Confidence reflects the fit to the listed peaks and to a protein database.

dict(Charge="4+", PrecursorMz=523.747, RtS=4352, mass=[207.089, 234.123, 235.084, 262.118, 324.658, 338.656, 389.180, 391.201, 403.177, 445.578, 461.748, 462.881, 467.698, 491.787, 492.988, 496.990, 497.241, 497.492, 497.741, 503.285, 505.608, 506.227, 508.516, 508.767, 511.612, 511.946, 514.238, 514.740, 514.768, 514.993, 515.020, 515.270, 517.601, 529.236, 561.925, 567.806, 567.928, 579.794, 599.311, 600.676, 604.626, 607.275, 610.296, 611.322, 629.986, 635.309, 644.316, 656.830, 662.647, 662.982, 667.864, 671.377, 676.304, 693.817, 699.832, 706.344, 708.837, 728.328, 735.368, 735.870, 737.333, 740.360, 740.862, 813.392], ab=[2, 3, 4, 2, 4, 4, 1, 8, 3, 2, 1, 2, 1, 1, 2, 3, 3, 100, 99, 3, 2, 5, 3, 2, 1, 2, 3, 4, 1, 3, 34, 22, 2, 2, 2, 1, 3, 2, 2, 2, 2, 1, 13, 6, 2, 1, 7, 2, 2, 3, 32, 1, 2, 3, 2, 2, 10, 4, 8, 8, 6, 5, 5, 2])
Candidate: GDREAFEETHLTSLDPM(ox)K
Conf.: 0.90
Alternative assignments: none close
PTMs: oxidation on M17; Formula: C88H138N24O33S; Share of listed intensity explained: 14%; Cleavages seen: 8 of 17; Precursor neutral mass: 2090.959 Da; Order not shown by the fragments: G1-A5, T9-T12, P16-K18
Assigned peaks:
mz,ion
338.66,b6(2+)
391.20,y3
403.18,b7(2+)
462.88,b12(3+)
467.70,b8(2+)
506.23,y4
529.24,b5
567.93,b15(3+)
579.79,y10(2+)
635.31,y11-H2O(2+)
644.32,y11(2+)
676.30,b6
693.82,b12(2+)
699.83,y12-H2O(2+)
706.34,y6
708.84,y12(2+)
728.33,b13-H2O(2+)
737.33,b13(2+)

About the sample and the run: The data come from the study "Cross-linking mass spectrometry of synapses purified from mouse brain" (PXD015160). The material is from Mus musculus. Synaptosomes cross-linked with 1 mM DSSO, urea denaturation, DTT/iodoacetamide, Lys-C and trypsin digestion, C18 desalting, SCX fractionation; C18 reversed-phase LC, Orbitrap Fusion CID-MS2-MS3-ETD-MS2. Experimental condition: material: hippocampal synaptosomes; treatment: DSSO cross-linking. Protease used: trypsin. Data were collected with CID fragmentation on LTQ Orbitrap.